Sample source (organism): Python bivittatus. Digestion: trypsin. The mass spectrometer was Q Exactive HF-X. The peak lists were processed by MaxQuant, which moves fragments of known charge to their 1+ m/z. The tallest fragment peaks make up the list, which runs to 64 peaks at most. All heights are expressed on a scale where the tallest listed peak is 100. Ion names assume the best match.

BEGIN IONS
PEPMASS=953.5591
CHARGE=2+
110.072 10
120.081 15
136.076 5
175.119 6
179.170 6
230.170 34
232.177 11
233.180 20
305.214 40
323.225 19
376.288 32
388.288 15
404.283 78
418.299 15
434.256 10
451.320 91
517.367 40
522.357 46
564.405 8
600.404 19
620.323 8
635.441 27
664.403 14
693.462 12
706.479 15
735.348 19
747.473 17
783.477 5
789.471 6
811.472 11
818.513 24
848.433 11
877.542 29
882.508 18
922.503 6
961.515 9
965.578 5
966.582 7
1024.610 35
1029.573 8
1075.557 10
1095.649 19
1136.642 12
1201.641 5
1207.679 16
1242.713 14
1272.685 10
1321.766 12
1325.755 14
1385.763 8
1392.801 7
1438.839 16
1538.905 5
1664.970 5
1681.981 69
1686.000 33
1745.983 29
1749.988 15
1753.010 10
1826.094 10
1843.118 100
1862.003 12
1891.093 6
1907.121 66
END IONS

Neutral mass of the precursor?
(m/z − 1.00728) × 2 = 1905.104 Da.

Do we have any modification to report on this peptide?
Yes. On the peptide: a TMTpro tag on the N-terminus, oxidation on M3 and a TMTpro tag on K12.

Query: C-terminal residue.
The residue is lysine (K).

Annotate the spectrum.
- immonium F, 120.081
- whole tag, 305.214
- a1, 376.288
- b1, 404.283
- y1, 451.320
- b2, 517.367
- y2, 522.357
- b3-CH4SO, 600.404
- y3, 635.441
- b3, 664.403
- y4, 706.479
- b4-CH4SO, 747.473
- a4, 783.477
- b4, 811.472
- b5-CH4SO, 818.513
- y6, 877.542
- b5, 882.508
- b6-CH4SO, 965.578
- y7, 1024.610
- b6, 1029.573
- y8, 1095.649
- b8-CH4SO, 1136.642
- b9-CH4SO, 1207.679
- y9, 1242.713
- y10-CH4SO, 1325.755
- y11-CH4SO, 1438.839

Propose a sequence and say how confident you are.
[TMTpro]-VLM[Oxidation]FAFGNALAK[TMTpro]
Estimated confidence: 99%

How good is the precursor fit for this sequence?
Referenced to the computed m/z of 953.5594, the error is -0.4 ppm.

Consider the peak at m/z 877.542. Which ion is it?
m/z 877.542 is due to y6, that is, the last 6 residues (GNALAK), charge 1+.

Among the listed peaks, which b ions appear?
b1, b2, b3, b4, b5 and b6.

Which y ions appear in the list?
y1, y2, y3, y4, y6, y7, y8 and y9.